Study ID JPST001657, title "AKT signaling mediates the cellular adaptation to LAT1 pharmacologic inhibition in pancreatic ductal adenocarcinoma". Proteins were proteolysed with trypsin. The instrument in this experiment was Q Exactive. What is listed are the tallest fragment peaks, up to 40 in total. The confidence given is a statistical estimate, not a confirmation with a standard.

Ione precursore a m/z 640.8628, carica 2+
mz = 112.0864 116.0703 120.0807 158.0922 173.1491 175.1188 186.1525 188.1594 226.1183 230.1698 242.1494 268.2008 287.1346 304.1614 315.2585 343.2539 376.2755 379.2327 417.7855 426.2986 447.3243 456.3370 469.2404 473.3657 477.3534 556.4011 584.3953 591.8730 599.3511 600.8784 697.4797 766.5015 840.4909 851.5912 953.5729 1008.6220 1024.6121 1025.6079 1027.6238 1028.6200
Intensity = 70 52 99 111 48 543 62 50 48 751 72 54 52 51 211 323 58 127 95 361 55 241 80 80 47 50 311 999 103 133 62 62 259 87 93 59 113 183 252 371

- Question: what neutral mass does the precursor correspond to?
  Computed: 1279.711 Da. Method: (m/z − 1.00728) × 2.

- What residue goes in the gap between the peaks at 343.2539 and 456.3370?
  Gap: 113.0831 | Match: leucine or isoleucine (L/I) | Residue mass: 113.0841

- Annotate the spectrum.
  591.8730  precursor-H3PO4^2
230.1698  cleaved tag
175.1188  y1
343.2539  b1
584.3953  b3
840.4909  y7-H3PO4
456.3370  b2
315.2585  a1
158.0922  y1-NH3
599.3511  y5-H3PO4
242.1494  internal LQ
112.0864  Imm-R-NH3
766.5015  b5-H3PO4
697.4797  b4
1008.6220  b7-H3PO4
287.1346  y2-NH3
304.1614  y2
556.4011  a3

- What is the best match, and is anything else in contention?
  [+229.1629]-LLQLS[+79.9663]LER
Confidence in the match: 0.90
Close rivals: [+229.1629]-LLQLS[+79.9663]IER (0.05)
The I/L forms fit the peaks equally well.

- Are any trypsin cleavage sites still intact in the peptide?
  The peptide contains none.

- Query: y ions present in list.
  y1 and y2.

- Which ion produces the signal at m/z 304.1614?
  The peak at m/z 304.1614 comes from y2, that is, the last 2 residues (ER), charge 1+.

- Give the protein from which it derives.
  Angiomotin-like protein 2 (AMOTL2, Q9Y2J4), residues 162 to 169 (not unique: other genes encoding it, 1).